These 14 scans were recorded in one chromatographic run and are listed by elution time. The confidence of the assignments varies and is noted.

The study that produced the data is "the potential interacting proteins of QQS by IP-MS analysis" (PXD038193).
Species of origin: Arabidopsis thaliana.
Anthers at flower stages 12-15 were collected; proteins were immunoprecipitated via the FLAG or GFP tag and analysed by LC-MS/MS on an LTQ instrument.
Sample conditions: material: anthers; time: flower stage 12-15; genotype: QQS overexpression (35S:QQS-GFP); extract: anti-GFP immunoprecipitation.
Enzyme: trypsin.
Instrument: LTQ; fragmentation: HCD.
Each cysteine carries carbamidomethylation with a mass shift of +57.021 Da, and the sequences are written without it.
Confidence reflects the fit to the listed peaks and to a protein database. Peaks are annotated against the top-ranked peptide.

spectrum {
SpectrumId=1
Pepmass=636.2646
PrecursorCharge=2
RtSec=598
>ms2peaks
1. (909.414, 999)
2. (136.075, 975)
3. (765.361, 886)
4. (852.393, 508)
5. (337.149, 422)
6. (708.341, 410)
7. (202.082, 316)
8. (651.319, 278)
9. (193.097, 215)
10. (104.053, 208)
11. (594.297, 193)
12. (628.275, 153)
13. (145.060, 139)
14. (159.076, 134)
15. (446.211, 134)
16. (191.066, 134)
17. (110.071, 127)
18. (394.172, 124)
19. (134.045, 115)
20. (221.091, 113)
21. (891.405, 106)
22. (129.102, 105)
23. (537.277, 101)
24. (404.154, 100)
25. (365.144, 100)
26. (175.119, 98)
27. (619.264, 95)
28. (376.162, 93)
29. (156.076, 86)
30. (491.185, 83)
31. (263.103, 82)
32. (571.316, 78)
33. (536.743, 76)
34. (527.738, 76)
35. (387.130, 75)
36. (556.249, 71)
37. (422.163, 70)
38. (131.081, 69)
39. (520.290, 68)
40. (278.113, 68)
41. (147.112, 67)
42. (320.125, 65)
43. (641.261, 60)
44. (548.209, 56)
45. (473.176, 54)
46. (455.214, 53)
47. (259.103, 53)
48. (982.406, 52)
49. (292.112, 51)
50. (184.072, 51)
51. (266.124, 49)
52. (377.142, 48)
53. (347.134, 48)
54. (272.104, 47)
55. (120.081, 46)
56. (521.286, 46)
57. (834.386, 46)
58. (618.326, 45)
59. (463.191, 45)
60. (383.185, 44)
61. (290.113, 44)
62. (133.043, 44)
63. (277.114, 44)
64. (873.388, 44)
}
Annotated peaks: 134.045 [y(1)+ +D], 191.066 [y(2)+ +G], 292.112 [y(3)+ +T], 982.406 [y(9)+], 159.076 [b(2)+ +GT], 290.113 [b(3)+ +M], 272.104 [b(3)-H2O+], 131.081 [a(2)+], 104.053 [imm. M], 110.071 [imm. H], 136.075 [imm. Y]
ID: GTMTTTHSYTGD [45%]; another sequence or form [55%]
Neutral mass: 1270.515 Da

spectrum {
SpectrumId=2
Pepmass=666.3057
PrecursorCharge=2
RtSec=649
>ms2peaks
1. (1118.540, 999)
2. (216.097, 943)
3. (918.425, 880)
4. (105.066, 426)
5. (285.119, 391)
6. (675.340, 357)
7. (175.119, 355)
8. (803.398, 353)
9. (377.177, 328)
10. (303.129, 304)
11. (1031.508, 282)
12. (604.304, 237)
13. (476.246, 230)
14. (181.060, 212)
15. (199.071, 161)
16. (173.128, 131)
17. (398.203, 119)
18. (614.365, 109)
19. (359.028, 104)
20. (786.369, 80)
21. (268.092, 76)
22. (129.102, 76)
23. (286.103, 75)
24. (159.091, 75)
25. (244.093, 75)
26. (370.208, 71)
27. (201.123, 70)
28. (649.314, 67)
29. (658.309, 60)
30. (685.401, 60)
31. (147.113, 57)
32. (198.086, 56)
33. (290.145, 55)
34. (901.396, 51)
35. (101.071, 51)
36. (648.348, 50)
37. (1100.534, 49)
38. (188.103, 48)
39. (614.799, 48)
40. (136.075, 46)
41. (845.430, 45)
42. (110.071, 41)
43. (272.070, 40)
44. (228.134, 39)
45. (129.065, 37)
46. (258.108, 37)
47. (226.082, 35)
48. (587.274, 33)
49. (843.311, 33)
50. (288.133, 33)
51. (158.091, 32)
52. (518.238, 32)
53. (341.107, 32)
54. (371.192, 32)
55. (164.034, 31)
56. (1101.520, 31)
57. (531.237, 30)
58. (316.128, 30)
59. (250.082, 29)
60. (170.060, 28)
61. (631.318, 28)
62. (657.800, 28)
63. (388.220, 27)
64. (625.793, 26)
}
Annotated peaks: 147.113 [y(1)+ +K], 518.238 [y(4)+ +SHM(+15.99)], 631.318 [y(5)+ +I], 316.128 [b(2)+ +WE], 901.396 [b(7)+], 129.102 [y(1)-H2O+], 371.192 [y(6)-H2O++], 288.133 [a(2)+], 657.800 [parent-NH3++], 101.071 [imm. Q], 110.071 [imm. H], 159.091 [imm. W]
ID: WEQEQISHM(+15.99)K [35%]; ENDQCAPQTLR [15%]; another sequence or form [50%]
Neutral mass: 1330.597 Da

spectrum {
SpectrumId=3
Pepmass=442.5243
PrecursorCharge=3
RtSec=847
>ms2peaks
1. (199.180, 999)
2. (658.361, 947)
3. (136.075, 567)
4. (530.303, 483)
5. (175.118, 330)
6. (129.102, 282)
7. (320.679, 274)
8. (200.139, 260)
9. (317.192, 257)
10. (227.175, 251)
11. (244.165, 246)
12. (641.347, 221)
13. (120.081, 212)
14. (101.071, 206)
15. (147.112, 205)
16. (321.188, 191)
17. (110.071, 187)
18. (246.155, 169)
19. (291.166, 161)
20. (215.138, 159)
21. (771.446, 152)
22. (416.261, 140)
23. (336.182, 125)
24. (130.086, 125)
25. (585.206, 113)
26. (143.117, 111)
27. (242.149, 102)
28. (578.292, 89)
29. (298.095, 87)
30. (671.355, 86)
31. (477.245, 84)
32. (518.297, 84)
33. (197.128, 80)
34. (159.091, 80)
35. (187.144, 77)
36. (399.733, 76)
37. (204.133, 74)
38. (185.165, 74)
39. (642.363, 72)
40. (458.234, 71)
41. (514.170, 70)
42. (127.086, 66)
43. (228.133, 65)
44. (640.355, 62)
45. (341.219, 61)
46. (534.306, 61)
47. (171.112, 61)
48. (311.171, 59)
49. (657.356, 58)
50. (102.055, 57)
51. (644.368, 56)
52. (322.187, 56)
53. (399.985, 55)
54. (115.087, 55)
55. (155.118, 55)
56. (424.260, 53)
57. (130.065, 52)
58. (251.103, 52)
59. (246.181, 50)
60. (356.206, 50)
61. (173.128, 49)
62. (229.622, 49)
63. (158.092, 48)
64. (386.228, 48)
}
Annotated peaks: 147.112 [y(1)+ +K], 204.133 [y(2)+ +G], 291.166 [y(3)+ +S], 477.245 [y(4)+ +W], 578.292 [y(5)+ +T], 298.095 [b(2)+ +CH], 514.170 [b(4)+ +TD], 585.206 [b(5)+ +A], 129.102 [y(1)-H2O+], 130.086 [y(1)-NH3+], 110.071 [imm. H], 136.075 [imm. Y], 159.091 [imm. W]
ID: CHTDAYTWSGK [99%]
Modifications: only the fixed ones
Explained intensity: 22%
Neutral mass: 1324.551 Da
Specificity: one end was not made by the enzyme

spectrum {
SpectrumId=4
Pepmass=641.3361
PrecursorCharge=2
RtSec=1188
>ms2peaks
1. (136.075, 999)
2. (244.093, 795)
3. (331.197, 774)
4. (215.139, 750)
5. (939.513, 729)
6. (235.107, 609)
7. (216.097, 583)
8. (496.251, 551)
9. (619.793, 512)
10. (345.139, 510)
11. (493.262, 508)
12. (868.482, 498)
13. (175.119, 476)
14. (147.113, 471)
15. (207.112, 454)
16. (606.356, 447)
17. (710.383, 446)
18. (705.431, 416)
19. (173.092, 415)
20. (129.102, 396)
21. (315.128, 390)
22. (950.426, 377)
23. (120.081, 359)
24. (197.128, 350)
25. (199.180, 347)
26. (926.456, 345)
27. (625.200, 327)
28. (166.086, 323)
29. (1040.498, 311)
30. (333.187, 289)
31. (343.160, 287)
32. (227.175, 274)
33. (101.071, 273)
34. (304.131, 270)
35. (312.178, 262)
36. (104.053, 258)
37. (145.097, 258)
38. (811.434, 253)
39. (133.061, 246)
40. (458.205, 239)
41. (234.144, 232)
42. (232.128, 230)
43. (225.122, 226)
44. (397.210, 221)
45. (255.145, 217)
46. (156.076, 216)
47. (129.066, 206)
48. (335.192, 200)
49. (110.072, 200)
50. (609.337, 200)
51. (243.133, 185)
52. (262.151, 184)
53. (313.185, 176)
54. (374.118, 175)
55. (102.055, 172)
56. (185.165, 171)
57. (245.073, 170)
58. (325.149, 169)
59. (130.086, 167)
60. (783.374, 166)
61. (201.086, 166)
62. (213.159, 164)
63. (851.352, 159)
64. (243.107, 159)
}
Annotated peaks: 147.113 [y(1)+ +K], 335.192 [y(3)+ +ST], 493.262 [y(5)+ +GT], 868.482 [y(8)+ +YVI], 939.513 [y(9)+ +A], 343.160 [b(3)+ +VN(+0.98)Q], 129.102 [y(1)-H2O+], 130.086 [y(1)-NH3+], 325.149 [b(3)-H2O+], 315.128 [int(N(+0.98)QA)], 101.071 [imm. Q], 136.075 [imm. Y]
ID: VN(+0.98)QAYVIGTSTK [98%]
Modifications: deamidation on N2
Explained intensity: 23%
Neutral mass: 1280.658 Da

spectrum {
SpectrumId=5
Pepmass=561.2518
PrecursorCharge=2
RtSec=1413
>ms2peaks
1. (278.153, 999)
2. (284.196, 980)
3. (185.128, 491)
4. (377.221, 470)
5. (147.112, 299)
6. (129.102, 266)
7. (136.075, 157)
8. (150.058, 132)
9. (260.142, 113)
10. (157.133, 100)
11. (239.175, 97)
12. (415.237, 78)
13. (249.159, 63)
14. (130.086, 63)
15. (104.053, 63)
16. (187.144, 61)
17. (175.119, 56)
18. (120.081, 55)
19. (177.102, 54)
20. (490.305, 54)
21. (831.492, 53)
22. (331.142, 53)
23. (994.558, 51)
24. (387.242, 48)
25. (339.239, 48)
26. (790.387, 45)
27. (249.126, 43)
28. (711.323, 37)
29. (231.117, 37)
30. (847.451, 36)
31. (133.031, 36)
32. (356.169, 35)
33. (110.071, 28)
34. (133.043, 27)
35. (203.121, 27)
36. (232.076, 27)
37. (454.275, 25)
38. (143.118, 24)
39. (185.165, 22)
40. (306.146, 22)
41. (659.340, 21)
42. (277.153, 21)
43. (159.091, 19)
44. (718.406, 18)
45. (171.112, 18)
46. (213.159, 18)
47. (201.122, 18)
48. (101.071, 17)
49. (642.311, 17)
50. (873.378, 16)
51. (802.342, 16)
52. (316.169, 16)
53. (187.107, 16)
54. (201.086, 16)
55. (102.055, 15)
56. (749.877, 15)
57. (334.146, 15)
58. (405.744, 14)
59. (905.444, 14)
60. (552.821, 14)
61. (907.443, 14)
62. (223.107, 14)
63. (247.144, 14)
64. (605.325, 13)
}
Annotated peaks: 150.058 [y(1)+ +M], 249.126 [y(2)+ +V], 185.128 [b(2)+ +IA], 642.311 [b(7)+], 802.342 [b(8)+ +C], 873.378 [b(9)+ +A], 231.117 [y(2)-H2O+], 157.133 [a(2)+], 102.055 [imm. E], 104.053 [imm. M], 133.043 [imm. C(cam)]
ID: IAEEAGACAVM [99%]
Modifications: only the fixed ones
Explained intensity: 17%
Neutral mass: 1120.489 Da
Specificity: one end was not made by the enzyme

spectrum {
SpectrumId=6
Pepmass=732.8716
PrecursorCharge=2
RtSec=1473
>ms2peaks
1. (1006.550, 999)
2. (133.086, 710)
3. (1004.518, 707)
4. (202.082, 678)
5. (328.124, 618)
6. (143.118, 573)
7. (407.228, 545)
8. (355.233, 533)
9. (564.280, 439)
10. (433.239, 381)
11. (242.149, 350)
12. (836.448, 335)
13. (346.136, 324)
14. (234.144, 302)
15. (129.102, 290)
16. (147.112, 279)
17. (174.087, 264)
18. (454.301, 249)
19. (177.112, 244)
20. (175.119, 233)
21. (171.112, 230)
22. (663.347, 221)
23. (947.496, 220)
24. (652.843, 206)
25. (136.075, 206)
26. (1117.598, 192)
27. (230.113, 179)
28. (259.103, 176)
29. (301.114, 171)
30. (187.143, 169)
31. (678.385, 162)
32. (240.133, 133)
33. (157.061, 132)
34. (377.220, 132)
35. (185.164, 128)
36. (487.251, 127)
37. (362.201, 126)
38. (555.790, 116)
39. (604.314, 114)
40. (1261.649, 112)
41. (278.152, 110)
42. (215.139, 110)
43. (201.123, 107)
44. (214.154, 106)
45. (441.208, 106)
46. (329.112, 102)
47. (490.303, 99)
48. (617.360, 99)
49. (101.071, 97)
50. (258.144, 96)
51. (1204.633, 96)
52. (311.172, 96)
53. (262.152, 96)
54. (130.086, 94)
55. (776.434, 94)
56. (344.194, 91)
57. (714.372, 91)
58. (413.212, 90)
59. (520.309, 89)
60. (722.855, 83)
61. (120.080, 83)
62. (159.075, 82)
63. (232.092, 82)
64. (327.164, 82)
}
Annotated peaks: 147.112 [y(1)+ +K], 234.144 [y(2)+ +S], 362.201 [y(3)+ +Q], 433.239 [y(4)+ +A], 564.280 [y(5)+ +M], 663.347 [y(6)+ +V], 776.434 [y(7)+ +L], 947.496 [y(9)+ +GN], 1004.518 [y(10)+ +G], 1117.598 [y(11)+ +I], 1204.633 [y(12)+ +S], 1261.649 [y(13)+ +G], 202.082 [b(2)+ +NS], 259.103 [b(3)+ +G], 346.136 [b(4)+ +S], 129.102 [y(1)-H2O+], 130.086 [y(1)-NH3+], 344.194 [y(3)-H2O+], 328.124 [b(4)-H2O+], 329.112 [b(4)-NH3+], 441.208 [b(5)-H2O+], 174.087 [a(2)+], 232.092 [int(SGS)], 240.133 [int(GSI-H2O)], 258.144 [int(GSI)], 101.071 [imm. Q]
ID: NSGSIGGNLVMAQSK at M+2 [99%]
Modifications: none
Explained intensity: 43%
Neutral mass: 1463.729 Da (M+2 peak)

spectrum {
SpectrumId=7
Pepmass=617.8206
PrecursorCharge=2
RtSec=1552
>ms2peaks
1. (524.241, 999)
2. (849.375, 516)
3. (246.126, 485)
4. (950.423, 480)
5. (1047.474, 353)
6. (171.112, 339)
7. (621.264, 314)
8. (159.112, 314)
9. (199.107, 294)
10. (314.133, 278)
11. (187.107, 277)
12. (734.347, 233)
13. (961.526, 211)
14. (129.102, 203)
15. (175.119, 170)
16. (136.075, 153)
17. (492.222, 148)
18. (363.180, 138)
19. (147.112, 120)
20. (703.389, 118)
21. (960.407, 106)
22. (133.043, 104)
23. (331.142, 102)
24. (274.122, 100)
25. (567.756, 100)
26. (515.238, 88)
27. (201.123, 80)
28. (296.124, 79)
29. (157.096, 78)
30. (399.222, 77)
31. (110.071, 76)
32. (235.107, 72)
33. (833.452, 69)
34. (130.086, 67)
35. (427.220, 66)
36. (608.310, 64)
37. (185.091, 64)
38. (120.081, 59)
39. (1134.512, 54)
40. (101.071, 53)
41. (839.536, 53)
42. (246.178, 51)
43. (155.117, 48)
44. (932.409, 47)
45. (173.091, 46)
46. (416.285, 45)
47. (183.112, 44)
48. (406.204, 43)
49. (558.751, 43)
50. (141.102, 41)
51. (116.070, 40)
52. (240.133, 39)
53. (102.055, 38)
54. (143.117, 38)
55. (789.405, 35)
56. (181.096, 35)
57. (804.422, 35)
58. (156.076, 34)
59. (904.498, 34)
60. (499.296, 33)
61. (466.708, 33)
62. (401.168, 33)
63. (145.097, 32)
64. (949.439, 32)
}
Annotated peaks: 147.112 [y(1)+ +K], 246.178 [y(2)+ +V], 416.285 [y(4)+ +GL], 833.452 [y(8)+], 904.498 [y(9)+ +A], 274.122 [b(2)+ +CL], 331.142 [b(3)+ +G], 129.102 [y(1)-H2O+], 130.086 [y(1)-NH3+], 133.043 [a(1)+], 246.126 [a(2)+]
ID: CLGATCGVGLVK [80%]; another sequence or form [20%]
Neutral mass: 1233.627 Da

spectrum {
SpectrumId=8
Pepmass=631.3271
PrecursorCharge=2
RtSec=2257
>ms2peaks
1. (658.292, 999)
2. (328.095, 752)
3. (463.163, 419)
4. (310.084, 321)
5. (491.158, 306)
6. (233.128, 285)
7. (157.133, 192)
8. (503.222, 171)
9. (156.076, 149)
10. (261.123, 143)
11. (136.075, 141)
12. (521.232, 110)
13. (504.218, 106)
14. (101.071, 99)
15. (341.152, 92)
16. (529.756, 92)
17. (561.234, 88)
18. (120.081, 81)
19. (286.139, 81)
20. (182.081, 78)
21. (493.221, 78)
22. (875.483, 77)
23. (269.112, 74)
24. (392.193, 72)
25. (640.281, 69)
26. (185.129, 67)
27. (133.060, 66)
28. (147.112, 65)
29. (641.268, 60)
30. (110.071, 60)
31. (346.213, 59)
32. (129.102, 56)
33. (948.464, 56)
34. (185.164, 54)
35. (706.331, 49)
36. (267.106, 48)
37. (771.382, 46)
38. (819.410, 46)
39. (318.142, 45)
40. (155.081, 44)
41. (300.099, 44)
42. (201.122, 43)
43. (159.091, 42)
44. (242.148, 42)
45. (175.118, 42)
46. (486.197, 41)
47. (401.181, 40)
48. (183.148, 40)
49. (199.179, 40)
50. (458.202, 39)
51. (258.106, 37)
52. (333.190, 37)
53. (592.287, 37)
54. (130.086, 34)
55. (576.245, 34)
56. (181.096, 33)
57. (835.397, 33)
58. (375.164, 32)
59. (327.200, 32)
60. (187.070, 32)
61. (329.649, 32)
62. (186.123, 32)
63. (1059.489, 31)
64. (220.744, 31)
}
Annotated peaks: 147.112 [y(1)+ +K], 333.190 [y(2)+ +W], 493.221 [y(3)+ +C], 592.287 [y(4)+ +V], 706.331 [y(5)+ +N], 819.410 [y(6)+ +L], 948.464 [y(7)+ +E], 185.129 [b(2)+ +AL], 129.102 [y(1)-H2O+], 130.086 [y(1)-NH3+], 1059.489 [y(8)-NH3+], 529.756 [y(8)-H2O++], 157.133 [a(2)+], 101.071 [imm. Q], 159.091 [imm. W]
ID: ALQELNVCWK at M+1 [90%]
Modifications: only the fixed ones
Explained intensity: 14%
Neutral mass: 1260.640 Da (M+1 peak)

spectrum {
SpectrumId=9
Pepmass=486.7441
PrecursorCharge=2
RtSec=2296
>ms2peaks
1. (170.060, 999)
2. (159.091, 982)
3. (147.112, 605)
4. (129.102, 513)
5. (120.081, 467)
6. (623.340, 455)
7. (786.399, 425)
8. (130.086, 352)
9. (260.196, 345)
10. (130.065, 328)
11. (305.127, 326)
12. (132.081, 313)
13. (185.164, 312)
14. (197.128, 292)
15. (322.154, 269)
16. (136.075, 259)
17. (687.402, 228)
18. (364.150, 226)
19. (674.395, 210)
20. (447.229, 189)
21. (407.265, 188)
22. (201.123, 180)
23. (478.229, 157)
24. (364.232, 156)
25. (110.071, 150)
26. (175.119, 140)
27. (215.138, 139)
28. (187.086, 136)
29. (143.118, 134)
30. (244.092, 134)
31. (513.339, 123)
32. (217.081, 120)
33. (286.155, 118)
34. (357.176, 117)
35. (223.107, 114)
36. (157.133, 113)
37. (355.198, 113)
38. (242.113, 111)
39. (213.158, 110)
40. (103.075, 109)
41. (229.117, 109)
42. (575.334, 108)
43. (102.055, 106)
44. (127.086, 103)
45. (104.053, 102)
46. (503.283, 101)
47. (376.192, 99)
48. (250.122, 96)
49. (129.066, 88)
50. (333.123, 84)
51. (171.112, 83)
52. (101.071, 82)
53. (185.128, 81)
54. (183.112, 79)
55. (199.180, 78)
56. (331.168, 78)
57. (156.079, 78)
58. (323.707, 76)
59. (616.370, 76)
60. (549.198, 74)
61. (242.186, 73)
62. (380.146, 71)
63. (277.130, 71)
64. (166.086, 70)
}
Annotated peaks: 147.112 [y(1)+ +K], 260.196 [y(2)+ +L], 407.265 [y(3)+ +F], 623.340 [y(5)+ +SE], 786.399 [y(6)+ +Y], 129.102 [y(1)-H2O+], 130.086 [y(1)-NH3+], 242.186 [y(2)-H2O+], 322.154 [a(2)+], 478.229 [parent-NH3++], 364.150 [int(SEF)], 380.146 [int(YSE)], 102.055 [imm. E], 120.081 [imm. F], 136.075 [imm. Y], 159.091 [imm. W]
ID: WYSEFLK [99%]
Modifications: none
Explained intensity: 43%
Neutral mass: 971.474 Da

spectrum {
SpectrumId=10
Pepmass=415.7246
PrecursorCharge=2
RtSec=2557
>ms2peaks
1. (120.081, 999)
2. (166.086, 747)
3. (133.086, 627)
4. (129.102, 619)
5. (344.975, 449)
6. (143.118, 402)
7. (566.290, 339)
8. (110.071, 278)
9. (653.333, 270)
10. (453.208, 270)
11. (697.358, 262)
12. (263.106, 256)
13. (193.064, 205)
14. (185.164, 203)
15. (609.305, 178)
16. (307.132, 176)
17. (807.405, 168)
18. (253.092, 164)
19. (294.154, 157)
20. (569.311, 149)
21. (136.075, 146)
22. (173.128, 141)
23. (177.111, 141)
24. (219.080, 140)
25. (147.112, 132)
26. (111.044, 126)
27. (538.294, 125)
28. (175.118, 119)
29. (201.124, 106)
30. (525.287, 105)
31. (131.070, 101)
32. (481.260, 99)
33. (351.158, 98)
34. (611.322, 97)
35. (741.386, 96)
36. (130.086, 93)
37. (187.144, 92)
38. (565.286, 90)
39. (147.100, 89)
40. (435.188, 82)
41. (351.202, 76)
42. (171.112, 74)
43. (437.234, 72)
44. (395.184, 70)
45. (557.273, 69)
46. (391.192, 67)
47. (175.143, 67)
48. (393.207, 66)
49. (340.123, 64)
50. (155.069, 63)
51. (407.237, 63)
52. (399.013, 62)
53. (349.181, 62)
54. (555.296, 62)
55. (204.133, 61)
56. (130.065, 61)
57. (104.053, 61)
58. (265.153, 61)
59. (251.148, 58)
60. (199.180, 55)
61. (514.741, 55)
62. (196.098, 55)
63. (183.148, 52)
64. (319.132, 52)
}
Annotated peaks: 166.086 [y(1)+ +F], 265.153 [y(2)+ +V], 253.092 [b(2)+ +HD], 340.123 [b(3)+ +S], 453.208 [b(4)+ +L], 566.290 [b(5)+ +L], 538.294 [a(5)+], 110.071 [imm. H], 120.081 [imm. F]
ID: HDSLLVF [95%]
Modifications: none
Explained intensity: 29%
Neutral mass: 829.435 Da
Specificity: one end was not made by the enzyme

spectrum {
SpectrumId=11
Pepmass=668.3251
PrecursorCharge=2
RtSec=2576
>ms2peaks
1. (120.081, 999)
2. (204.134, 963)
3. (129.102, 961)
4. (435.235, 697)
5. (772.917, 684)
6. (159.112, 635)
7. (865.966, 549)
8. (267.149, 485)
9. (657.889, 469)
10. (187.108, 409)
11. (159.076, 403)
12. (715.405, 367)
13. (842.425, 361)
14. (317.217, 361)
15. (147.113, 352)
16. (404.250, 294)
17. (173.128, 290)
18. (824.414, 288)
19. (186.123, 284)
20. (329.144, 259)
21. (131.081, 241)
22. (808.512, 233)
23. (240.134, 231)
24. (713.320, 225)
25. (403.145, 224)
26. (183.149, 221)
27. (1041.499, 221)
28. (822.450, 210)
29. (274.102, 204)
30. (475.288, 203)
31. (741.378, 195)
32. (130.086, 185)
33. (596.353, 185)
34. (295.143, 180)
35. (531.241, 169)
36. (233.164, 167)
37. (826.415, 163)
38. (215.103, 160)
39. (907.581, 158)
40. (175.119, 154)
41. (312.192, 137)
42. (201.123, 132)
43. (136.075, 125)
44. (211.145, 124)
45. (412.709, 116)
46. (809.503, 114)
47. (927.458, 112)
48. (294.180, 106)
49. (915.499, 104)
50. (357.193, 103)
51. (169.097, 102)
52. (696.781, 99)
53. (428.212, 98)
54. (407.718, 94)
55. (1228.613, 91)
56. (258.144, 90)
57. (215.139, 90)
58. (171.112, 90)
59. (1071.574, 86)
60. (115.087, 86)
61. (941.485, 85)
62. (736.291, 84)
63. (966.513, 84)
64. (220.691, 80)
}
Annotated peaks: 175.119 [y(1)+ +R], 435.235 [y(3)+ +PY], 713.320 [y(5)+ +YD], 826.415 [y(6)+ +L], 927.458 [y(7)+ +T], 1041.499 [y(8)+ +N], 295.143 [b(2)+ +FF], 267.149 [a(2)+], 120.081 [imm. F], 136.075 [imm. Y]
ID: FFNTLYDPYR [90%]
Modifications: none
Explained intensity: 20%
Neutral mass: 1334.636 Da
Specificity: one end was not made by the enzyme

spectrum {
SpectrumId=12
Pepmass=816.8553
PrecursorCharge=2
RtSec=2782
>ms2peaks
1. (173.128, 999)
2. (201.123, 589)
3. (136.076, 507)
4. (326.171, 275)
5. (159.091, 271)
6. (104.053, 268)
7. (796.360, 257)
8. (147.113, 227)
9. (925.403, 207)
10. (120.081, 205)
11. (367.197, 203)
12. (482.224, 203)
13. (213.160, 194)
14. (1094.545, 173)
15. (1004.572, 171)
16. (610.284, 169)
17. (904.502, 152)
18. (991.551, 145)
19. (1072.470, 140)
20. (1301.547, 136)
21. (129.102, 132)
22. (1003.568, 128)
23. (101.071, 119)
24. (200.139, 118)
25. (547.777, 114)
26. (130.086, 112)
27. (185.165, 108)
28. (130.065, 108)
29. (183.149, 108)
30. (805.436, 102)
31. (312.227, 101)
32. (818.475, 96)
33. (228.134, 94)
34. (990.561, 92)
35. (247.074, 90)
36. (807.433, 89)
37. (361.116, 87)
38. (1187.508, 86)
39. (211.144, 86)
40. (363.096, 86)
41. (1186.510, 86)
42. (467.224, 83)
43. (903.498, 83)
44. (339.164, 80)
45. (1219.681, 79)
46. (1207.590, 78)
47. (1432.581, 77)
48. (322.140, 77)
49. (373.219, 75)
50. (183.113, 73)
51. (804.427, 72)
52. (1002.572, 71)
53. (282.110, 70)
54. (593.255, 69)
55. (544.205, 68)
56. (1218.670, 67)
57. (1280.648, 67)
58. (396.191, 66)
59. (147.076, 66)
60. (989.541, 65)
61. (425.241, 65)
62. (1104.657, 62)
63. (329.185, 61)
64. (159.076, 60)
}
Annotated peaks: 147.113 [y(1)+ +K], 367.197 [y(3)+ +GY], 482.224 [y(4)+ +D], 610.284 [y(5)+ +Q], 796.360 [y(6)+ +W], 925.403 [y(7)+ +E], 1072.470 [y(8)+ +F], 1186.510 [y(9)+ +N], 1301.547 [y(10)+ +D], 1432.581 [y(11)+ +M], 201.123 [b(2)+ +SL], 129.102 [y(1)-H2O+], 130.086 [y(1)-NH3+], 593.255 [y(5)-NH3+], 183.113 [b(2)-H2O+], 544.205 [b(5)-NH3+], 173.128 [a(2)+], 247.074 [int(MD)], 361.116 [int(MDN)], 101.071 [imm. Q], 104.053 [imm. M], 120.081 [imm. F], 136.076 [imm. Y], 159.091 [imm. W], 1187.508 [y(9)+ M+1]
ID: SLMDNFEWQDGYK [99%]
Modifications: none
Explained intensity: 58%
Neutral mass: 1631.696 Da
Specificity: one end was not made by the enzyme

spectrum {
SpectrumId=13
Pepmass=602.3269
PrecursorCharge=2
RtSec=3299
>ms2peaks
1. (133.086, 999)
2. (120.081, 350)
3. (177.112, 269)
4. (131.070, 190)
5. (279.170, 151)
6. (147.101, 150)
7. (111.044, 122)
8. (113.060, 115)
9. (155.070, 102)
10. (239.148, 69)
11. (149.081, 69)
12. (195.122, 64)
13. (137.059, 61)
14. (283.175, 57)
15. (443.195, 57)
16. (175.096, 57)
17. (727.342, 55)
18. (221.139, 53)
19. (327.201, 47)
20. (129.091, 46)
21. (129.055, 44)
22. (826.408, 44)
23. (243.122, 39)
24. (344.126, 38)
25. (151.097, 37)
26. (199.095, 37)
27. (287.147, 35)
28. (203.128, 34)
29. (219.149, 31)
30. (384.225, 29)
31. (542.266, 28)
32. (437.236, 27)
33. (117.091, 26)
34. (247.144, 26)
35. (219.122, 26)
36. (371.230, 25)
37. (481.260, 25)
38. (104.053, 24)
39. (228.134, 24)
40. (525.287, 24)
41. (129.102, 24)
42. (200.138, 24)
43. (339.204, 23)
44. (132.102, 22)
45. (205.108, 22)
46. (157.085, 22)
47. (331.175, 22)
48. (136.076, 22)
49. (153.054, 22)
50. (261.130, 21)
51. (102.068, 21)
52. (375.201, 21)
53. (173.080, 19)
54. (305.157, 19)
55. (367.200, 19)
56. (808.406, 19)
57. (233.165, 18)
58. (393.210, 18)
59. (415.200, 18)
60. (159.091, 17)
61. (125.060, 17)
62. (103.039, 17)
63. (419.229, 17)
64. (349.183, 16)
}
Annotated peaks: 132.102 [y(1)+ +L], 279.170 [y(2)+ +F], 228.134 [b(2)+ +QV], 384.225 [b(4)+ +GV], 727.342 [b(7)+ +PDM], 826.408 [b(8)+ +V], 367.200 [b(4)-NH3+], 808.406 [b(8)-H2O+], 200.138 [a(2)+], 104.053 [imm. M], 120.081 [imm. F]
ID: QVGVPDMVVFL [75%]; another sequence or form [25%]
Neutral mass: 1202.639 Da

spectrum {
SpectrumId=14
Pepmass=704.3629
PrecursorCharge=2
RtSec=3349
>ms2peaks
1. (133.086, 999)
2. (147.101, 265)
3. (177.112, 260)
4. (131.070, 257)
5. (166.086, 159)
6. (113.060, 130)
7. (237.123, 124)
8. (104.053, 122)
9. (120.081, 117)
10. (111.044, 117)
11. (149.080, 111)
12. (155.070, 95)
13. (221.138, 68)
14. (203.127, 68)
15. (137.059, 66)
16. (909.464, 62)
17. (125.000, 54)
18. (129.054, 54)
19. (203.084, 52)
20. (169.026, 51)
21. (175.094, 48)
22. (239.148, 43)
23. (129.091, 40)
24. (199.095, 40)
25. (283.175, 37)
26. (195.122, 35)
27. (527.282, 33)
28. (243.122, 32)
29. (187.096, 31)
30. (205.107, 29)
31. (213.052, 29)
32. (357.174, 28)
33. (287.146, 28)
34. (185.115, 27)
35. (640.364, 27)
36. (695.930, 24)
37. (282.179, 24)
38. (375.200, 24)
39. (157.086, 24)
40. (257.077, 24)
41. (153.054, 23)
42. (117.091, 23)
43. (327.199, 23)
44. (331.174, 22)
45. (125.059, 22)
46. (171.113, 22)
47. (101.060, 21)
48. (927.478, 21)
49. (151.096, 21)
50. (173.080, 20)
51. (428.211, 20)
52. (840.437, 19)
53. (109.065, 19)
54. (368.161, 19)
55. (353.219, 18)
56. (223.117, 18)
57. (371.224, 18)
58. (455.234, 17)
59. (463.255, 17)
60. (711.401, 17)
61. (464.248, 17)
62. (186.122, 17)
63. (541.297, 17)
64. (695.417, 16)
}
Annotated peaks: 166.086 [y(1)+ +F], 237.123 [y(2)+ +A], 368.161 [y(3)+ +M], 171.113 [b(2)+ +VA], 527.282 [b(5)+ +INE], 640.364 [b(6)+ +I], 711.401 [b(7)+ +A], 840.437 [b(8)+ +E], 927.478 [b(9)+ +S], 909.464 [b(9)-H2O+], 104.053 [imm. M], 120.081 [imm. F]
ID: VAINEIAESIMAF [98%]
Modifications: none
Explained intensity: 17%
Neutral mass: 1406.711 Da
Specificity: one end was not made by the enzyme